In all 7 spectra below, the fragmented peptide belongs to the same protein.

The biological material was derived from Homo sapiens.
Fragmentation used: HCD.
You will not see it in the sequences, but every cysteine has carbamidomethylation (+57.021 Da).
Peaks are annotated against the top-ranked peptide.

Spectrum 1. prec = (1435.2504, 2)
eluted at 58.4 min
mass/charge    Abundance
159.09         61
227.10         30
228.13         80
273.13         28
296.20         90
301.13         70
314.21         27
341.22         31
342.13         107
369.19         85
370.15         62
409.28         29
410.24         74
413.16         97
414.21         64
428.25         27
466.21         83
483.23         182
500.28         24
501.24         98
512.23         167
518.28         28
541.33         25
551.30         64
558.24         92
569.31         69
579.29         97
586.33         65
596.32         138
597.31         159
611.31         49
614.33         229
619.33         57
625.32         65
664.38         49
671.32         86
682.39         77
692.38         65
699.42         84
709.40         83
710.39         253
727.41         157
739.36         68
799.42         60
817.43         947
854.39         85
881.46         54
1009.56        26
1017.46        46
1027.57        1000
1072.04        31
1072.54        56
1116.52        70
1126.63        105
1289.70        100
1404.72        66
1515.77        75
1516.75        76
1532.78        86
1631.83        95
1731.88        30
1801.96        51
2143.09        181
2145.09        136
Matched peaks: 159.09: Imm-W | 227.10: int(PE) | 228.13: b2 | 273.13: int(NW-CO) | 296.20: int(SLL-H2O) | 301.13: int(NW) | 314.21: int(SLL) | 342.13: int(PED) | 413.16: int(PEDA) | 414.21: b3 | 483.23: b4-H2O | 500.28: int(WSLL) | 501.24: b4 | 512.23: int(PEDAV) | 518.28: y4 | 558.24: int(PTTEE) | 586.33: a5 | 596.32: b5-H2O | 597.31: b5-NH3 | 614.33: b5 | 619.33: y5 | 671.32: int(PTTEEL) | 699.42: a6 | 709.40: b6-H2O | 710.39: b6-NH3 | 727.41: b6 | 799.42: y7-H2O | 817.43: y7 | 1009.56: y9-H2O | 1027.57: y9 | 1072.04: y19²⁺ | 1072.54: y19²⁺ 13C | 1126.63: y10 | 1289.70: y11 | 1404.72: y12 | 1515.77: y13-NH3 | 1532.78: y13 | 1801.96: y16 | 2143.09: y19
Leading candidate: LNWSLLPEDAVVQDYVPIPTTEELK
Confidence: very high

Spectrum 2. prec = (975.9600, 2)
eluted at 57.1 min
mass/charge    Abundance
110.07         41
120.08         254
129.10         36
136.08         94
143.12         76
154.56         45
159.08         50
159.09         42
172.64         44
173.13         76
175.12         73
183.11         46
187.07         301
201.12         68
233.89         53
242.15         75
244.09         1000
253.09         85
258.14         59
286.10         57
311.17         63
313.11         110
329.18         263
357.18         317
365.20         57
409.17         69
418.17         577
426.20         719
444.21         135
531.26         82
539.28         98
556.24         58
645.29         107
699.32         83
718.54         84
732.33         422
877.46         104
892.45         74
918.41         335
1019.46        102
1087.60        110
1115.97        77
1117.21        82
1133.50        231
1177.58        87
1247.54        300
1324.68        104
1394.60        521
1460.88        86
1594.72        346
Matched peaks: 110.07: Imm-H | 120.08: Imm-F | 159.08: a2 | 159.09: Imm-W | 173.13: int(LS-CO) | 183.11: int(LS-H2O) | 187.07: b2 | 201.12: int(LS) | 242.15: int(AGL) | 244.09: b3 | 253.09: int(HD) | 258.14: int(GLS) | 329.18: a4 | 357.18: b4 | 418.17: y3 | 426.20: b5-H2O | 444.21: b5 | 531.26: y4 | 539.28: b6-H2O | 645.29: y5 | 732.33: y6 | 918.41: y7 | 1019.46: y8 | 1133.50: y9 | 1247.54: y10 | 1394.60: y11 | 1594.72: y13
Leading candidate: DAGLSIFNNTWSNIHDF
Confidence: high

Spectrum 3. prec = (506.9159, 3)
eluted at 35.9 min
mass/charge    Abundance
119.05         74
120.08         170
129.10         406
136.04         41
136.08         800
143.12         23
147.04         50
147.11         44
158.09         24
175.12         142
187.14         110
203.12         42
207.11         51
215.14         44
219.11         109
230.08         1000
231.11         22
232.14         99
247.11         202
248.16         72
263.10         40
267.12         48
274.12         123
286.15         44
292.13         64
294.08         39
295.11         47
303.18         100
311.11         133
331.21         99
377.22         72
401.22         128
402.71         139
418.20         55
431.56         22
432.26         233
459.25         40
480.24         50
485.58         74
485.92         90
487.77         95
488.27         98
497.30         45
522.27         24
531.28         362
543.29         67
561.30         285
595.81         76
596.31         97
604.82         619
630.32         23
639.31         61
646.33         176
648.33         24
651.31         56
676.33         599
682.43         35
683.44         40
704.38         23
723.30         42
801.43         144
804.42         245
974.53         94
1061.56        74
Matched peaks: 120.08: Imm-F | 136.08: Imm-Y | 158.09: y1-NH3 | 175.12: y1 | 232.14: y2 | 247.11: b2-CH4SO | 267.12: int(M[+15.9949]F-CO) | 274.12: int(FSG-H2O) | 292.13: int(FSG) | 295.11: int(M[+15.9949]F) | 311.11: b2 | 331.21: y3 | 402.71: y7²⁺ | 432.26: y4 | 459.25: y8²⁺ | 485.58: parent-CH4SO³⁺ | 485.92: parent-CH4SO³⁺ 13C | 487.77: y9²⁺ | 488.27: y9²⁺ 13C | 522.27: y10-H2O²⁺ | 531.28: y10²⁺ | 543.29: y5-H2O | 561.30: y5 | 595.81: y11-H2O²⁺ | 596.31: y11-H2O²⁺ 13C | 604.82: y11²⁺ | 651.31: b6-CH4SO | 676.33: y6 | 804.42: y7 | 974.53: y9 | 1061.56: y10
Leading candidate: YM[+15.9949]FSGLKDETVGR
Confidence: very high

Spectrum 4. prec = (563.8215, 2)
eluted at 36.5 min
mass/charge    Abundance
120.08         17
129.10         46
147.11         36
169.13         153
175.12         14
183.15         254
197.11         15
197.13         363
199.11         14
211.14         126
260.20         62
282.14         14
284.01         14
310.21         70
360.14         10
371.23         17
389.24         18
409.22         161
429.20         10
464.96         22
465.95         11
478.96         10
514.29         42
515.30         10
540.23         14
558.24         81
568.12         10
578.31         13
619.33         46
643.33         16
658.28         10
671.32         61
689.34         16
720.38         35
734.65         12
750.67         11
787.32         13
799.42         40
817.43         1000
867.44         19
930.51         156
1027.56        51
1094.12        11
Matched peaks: 129.10: y1-H2O | 147.11: y1 | 169.13: a2 | 183.15: int(PI-CO) | 197.13: b2 | 199.11: int(PT) | 211.14: int(PI) | 260.20: y2 | 310.21: b3 | 360.14: int(TEE) | 371.23: y3-H2O | 389.24: y3 | 409.22: y7²⁺ | 429.20: int(PTTE) | 514.29: y9²⁺ | 558.24: int(PTTEE) | 619.33: y5 | 671.32: int(PTTEEL) | 720.38: y6 | 799.42: y7-H2O | 817.43: y7 | 867.44: b8 | 930.51: y8 | 1027.56: y9
Leading candidate: VPIPTTEELK
Confidence: very high

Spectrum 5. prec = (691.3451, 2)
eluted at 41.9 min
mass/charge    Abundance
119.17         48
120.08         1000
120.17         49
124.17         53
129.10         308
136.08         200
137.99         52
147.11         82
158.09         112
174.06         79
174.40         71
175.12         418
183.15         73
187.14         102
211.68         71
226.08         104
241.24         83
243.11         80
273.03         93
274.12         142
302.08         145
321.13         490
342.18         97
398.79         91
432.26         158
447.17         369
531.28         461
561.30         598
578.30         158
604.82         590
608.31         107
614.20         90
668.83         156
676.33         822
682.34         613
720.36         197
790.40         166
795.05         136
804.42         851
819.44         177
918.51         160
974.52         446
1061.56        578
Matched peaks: 120.08: Imm-F | 158.09: y1-NH3 | 174.06: b1 | 175.12: y1 | 321.13: b2 | 432.26: y4 | 447.17: b4-H2O | 531.28: y10²⁺ | 561.30: y5 | 604.82: y11²⁺ | 676.33: y6 | 682.34: parent-H2O²⁺ | 804.42: y7 | 974.52: y9 | 1061.56: y10
Leading candidate: [+42.0106]-MFSGLKDETVGR
Confidence: very high

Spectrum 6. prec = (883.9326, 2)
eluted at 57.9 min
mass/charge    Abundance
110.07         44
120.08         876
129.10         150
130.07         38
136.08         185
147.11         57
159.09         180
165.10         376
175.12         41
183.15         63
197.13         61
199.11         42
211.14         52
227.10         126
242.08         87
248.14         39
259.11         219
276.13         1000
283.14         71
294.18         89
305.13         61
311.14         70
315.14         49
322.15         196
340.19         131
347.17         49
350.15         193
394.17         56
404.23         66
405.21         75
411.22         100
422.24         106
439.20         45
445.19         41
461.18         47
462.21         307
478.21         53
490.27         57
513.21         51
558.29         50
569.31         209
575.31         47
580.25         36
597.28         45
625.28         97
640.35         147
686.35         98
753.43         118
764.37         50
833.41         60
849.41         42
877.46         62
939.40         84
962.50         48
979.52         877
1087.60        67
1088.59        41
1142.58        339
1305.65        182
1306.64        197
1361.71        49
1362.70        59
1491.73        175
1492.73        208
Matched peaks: 120.08: Imm-F | 129.10: y1-H2O | 136.08: Imm-Y | 147.11: y1 | 159.09: Imm-W | 199.11: int(PE-CO) | 227.10: int(PE) | 248.14: a2 | 259.11: b2-NH3 | 276.13: b2 | 294.18: y2 | 315.14: int(QW) | 322.15: int(WY-CO) | 340.19: int(PEL) | 347.17: int(AFQ) | 350.15: int(WY) | 404.23: y3-H2O | 405.21: y3-NH3 | 411.22: int(PELA) | 422.24: y3 | 445.19: b3-NH3 | 462.21: b3 | 478.21: int(QWY) | 490.27: y8²⁺ | 513.21: int(WYY) | 558.29: int(PELAF) | 569.31: y4 | 597.28: a4 | 625.28: b4 | 640.35: y5 | 686.35: int(PELAFQ) | 753.43: y6 | 962.50: y8-NH3 | 979.52: y8 | 1142.58: y9 | 1305.65: y10 | 1306.64: y10 13C | 1491.73: y11 | 1492.73: y11 13C
Leading candidate: FQWYYPELAFQFK
Confidence: very high

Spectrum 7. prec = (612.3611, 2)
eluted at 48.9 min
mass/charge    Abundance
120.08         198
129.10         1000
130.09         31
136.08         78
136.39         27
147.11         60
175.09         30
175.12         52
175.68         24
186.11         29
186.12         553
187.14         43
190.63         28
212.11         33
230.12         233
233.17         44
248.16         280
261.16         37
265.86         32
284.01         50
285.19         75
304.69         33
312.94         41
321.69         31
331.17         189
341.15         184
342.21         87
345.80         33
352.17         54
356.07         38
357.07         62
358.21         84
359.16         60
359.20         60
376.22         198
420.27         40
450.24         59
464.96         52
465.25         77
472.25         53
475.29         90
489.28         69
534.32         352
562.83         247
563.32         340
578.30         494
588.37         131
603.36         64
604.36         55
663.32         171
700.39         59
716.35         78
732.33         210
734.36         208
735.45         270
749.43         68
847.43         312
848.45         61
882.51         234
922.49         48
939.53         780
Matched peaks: 120.08: Imm-F | 129.10: a2 | 130.09: y1-NH3 | 147.11: y1 | 186.12: int(GK) | 233.17: int(FL-CO) | 248.16: y2 | 261.16: int(FL) | 285.19: b3 | 342.21: b4 | 352.17: int(GFF) | 358.21: y3-H2O | 359.20: y3-NH3 | 376.22: y3 | 465.25: int(GFFL) | 475.29: y4 | 489.28: b5 | 534.32: y9²⁺ | 562.83: y10²⁺ | 563.32: y10²⁺ 13C | 588.37: y5 | 735.45: y6 | 749.43: b7 | 882.51: y7 | 922.49: y8-NH3 | 939.53: y8
Leading candidate: VGKGFFLVQTK
Confidence: very high

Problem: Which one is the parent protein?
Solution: Protein XRP2 (RP2, O75695).

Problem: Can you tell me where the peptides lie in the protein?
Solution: YMFSGLKDETVGR (40-52), MFSGLKDETVGR (41-52), FQWYYPELAFQFK (148-160), DAGLSIFNNTWSNIHDF (161-177), LNWSLLPEDAVVQDYVPIPTTEELK (184-208), VPIPTTEELK (199-208), VGKGFFLVQTK (258-268).

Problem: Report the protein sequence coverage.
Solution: They cover 23% of the protein, 79 of its 350 residues.